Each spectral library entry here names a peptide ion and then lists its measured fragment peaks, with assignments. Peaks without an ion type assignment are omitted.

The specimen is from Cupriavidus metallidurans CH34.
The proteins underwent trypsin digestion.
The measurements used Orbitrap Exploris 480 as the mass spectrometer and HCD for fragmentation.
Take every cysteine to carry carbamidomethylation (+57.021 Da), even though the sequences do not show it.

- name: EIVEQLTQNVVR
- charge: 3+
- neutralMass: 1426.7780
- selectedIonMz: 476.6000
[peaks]
716.404 : 333 "y(6)",
615.357 : 385 "y(5)",
598.330 : 153 "y(5)-NH3",
543.801 : 120 "y(9)++",
487.298 : 435 "y(4)",
470.269 : 138 "y(4)-NH3",
274.188 : 175 "y(2)",
243.133 : 153 "b(2)",
215.138 : 999 "a(2)",
175.119 : 382 "y(1)"
//
Chance of being right: 99%

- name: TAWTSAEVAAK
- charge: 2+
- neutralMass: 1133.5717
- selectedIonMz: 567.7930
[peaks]
962.492 : 150 "y(9)",
776.415 : 385 "y(8)",
675.367 : 284 "y(7)",
588.335 : 84 "y(6)",
517.299 : 51 "y(5)",
473.236 : 61 "y(9)-NH3++",
460.214 : 29 "b(4)",
389.165 : 61 "internal TSAE",
388.255 : 112 "y(4)",
387.187 : 41 "internal SAEV",
359.170 : 42 "b(3)",
300.155 : 34 "internal AEV",
289.187 : 165 "y(3)",
218.150 : 93 "y(2)",
201.123 : 81 "y(2)-NH3",
201.087 : 28 "internal AE",
173.092 : 233 "b(2)",
159.092 : 999 "W immonium",
159.078 : 41 "internal SA",
147.113 : 95 "y(1)",
145.097 : 530 "a(2)",
130.085 : 42 "y(1)-NH3",
129.102 : 114 "y(1)-H2O"
//
Chance of being right: 99%

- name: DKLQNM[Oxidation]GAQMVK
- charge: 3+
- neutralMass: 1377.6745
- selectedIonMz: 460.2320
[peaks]
633.335 : 356 "y(6)",
599.311 : 368 "b(5)",
582.285 : 344 "b(5)-NH3",
576.317 : 234 "y(5)",
488.256 : 227 "y(4)-NH3",
377.220 : 267 "y(3)",
357.211 : 234 "b(3)",
257.124 : 227 "internal GAQ",
246.180 : 346 "y(2)",
244.129 : 319 "b(2)",
226.118 : 351 "b(2)-H2O",
147.112 : 999 "y(1)"
//
Chance of being right: 99%

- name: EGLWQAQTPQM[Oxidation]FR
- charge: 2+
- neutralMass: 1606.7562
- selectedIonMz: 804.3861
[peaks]
1122.547 : 181 "y(9)",
1058.531 : 415 "y(9)-CH4SO",
994.472 : 441 "y(8)",
930.485 : 771 "y(8)-CH4SO",
923.449 : 264 "y(7)",
859.438 : 383 "y(7)-CH4SO",
795.382 : 224 "y(6)",
731.389 : 254 "y(6)-CH4SO",
694.336 : 448 "y(5)",
667.314 : 207 "b(6)-H2O",
630.334 : 478 "y(5)-CH4SO",
468.226 : 220 "b(4)-H2O",
187.071 : 206 "b(2)",
175.119 : 409 "y(1)",
159.092 : 999 "W immonium"
//
Chance of being right: 99%